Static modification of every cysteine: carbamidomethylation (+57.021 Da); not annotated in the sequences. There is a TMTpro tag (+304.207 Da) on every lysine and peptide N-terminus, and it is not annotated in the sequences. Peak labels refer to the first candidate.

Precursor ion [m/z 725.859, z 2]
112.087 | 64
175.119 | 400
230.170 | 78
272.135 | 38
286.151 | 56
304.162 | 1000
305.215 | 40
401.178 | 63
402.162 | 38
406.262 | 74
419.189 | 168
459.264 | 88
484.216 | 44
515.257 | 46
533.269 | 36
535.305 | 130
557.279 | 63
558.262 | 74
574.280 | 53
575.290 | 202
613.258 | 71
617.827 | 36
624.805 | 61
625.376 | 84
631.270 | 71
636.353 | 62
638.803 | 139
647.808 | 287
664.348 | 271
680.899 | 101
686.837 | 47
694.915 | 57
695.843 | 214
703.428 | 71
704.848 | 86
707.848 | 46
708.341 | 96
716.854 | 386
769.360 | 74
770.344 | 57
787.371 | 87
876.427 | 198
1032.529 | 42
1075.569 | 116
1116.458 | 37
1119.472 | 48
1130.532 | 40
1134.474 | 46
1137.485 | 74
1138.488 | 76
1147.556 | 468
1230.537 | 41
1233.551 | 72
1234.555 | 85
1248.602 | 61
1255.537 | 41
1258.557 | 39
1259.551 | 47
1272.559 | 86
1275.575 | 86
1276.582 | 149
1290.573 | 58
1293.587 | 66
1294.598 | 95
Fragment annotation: imm R-NH3 at 112.087; y1+ at 175.119; int DR at 272.135; y2-H2O+ at 286.151; y2+ at 304.162; cleaved tag at 305.215; y3-H2O+ at 401.178; y3-NH3+ at 402.162; b1+ at 406.262; y3+ at 419.189; int PDRD at 484.216; b2+ at 535.305; y4-H2O+ at 557.279; y4-NH3+ at 558.262; b7++ at 574.280; y4+ at 575.290; int PDRDE at 613.258; a3+ at 636.353; b8++ at 638.803; b3+ at 664.348; precursor-H2O++ at 716.854; y6-H2O+ at 769.360; y6-NH3+ at 770.344; y6+ at 787.371; b5+ at 876.427; b6+ at 1032.529; b7-NH3+ at 1130.532; b7+ at 1147.556
Match: TEEPDRDER 99%
Mods: only the fixed ones | Formula: C52[13C]7H96N16[15N]2O24 | Calculated mass: 1449.7020 Da | Bond coverage: 7 of 8 | Precursor neutral mass: 1449.703 Da

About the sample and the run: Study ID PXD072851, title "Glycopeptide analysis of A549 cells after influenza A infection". Recorded for this sample: organism: Homo sapiens; influenza A virus; strain: A549; material: cells; fraction: F13. Cleavage enzyme: trypsin. Fragmentation type: HCD.